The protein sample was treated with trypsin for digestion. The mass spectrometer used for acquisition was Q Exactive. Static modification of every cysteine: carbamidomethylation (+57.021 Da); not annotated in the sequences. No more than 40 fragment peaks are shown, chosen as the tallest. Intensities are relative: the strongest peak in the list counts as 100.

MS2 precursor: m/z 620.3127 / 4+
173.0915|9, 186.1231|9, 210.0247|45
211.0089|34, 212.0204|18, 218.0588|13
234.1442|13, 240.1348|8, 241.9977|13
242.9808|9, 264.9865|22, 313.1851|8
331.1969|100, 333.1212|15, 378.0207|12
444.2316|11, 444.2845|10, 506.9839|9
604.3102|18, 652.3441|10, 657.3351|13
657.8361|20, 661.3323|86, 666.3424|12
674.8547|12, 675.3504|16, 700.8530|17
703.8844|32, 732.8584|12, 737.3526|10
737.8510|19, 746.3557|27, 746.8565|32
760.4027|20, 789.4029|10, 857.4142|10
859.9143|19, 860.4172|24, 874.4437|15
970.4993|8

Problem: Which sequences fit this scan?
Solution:
  TACVEKRGTLGGTCLNVGCIPSK (prob. 0.99)

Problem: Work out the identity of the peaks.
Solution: 173.0915 b2, 218.0588 GC internal, 234.1442 y2, 313.1851 y3-H2O, 331.1969 y3, 333.1212 b3, 444.2845 y4, 604.3102 y5, 657.3351 b13-H2O++, 657.8361 b13-H2O++ 13C, 661.3323 y6, 666.3424 b13++, 737.3526 b14-H2O++, 746.3557 b14++, 746.8565 b14++ 13C, 760.4027 y7, 857.4142 y8-NH3, 859.9143 b16++, 860.4172 b16++ 13C, 874.4437 y8, 970.4993 y9-NH3